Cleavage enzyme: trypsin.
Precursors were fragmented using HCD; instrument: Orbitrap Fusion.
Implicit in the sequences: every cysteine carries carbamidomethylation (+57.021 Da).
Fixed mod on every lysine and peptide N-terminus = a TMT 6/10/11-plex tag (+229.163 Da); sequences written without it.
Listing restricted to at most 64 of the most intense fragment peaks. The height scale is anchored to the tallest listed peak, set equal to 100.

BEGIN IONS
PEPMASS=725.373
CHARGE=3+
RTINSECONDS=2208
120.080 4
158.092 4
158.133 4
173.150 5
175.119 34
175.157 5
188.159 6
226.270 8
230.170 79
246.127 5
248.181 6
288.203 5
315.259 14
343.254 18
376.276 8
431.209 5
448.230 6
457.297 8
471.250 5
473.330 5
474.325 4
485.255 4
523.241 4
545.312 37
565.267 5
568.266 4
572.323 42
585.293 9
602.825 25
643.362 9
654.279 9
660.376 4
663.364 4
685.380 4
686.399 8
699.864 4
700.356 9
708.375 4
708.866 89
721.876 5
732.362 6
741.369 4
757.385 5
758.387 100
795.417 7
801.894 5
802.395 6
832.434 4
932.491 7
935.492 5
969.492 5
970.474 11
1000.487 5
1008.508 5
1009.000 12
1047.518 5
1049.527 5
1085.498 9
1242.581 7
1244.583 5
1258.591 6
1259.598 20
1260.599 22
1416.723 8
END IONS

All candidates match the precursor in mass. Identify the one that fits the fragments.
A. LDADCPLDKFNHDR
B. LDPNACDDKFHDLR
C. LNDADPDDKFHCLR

Choice C (LNDADPDDKFHCLR). Matched b and y ions per candidate: 3 for A, 4 for B and 19 for C.

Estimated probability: 0.99
Peak labels:
120.080  imm. F
158.092  y1-NH3
175.119  y1
230.170  whole tag
288.203  y2
315.259  a1
343.254  b1
431.209  y3-NH3
448.230  y3
457.297  b2
545.312  y6^2
568.266  y4-NH3
572.323  b3
585.293  y4
602.825  y7^2
643.362  b4
699.864  y9-H2O^2
700.356  y9-NH3^2
708.866  y9^2
721.876  b9^2
732.362  y5
741.369  b5-NH3
758.387  b5
795.417  b10^2
801.894  y11^2
802.395  y11^2 13C
832.434  int. PDDKF
969.492  int. PDDKFH
970.474  b7
1085.498  b8
1416.723  y9